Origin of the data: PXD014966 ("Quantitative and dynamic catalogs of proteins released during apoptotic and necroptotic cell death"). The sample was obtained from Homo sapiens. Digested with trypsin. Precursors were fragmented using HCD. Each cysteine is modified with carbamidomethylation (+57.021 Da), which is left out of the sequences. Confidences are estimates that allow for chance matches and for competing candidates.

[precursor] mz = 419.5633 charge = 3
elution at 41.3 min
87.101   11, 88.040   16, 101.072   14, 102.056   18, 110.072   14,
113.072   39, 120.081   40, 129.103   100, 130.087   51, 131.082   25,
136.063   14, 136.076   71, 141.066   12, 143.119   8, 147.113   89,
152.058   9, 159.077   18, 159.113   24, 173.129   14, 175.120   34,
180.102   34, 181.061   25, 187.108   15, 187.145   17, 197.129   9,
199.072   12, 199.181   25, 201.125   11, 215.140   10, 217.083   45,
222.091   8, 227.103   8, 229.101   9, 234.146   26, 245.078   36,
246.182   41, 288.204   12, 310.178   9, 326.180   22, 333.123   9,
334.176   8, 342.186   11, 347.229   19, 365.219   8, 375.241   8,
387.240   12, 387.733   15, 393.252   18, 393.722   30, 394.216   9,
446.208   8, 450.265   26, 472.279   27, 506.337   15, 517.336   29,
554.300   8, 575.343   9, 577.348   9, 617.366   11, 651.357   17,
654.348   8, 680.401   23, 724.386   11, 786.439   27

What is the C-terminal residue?
K = lysine.

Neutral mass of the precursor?
The expression (m/z − 1.00728) × 3 evaluates to 1255.668 Da.

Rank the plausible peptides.
DELLGEKPEVK
ID confidence: 99%
Next best: none close

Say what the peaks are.
129.103: y1-H2O
147.113: y1
130.087: y1-NH3
217.083: a2
246.182: y2
245.078: b2
393.722: y7++
472.279: y4
786.439: y7
450.265: y8++
102.056: Imm-E
88.040: a1

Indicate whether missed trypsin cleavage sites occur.
No missed cleavages.

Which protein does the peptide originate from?
Nuclear factor 1 C-type (NFIC, P08651), residues 59 to 69.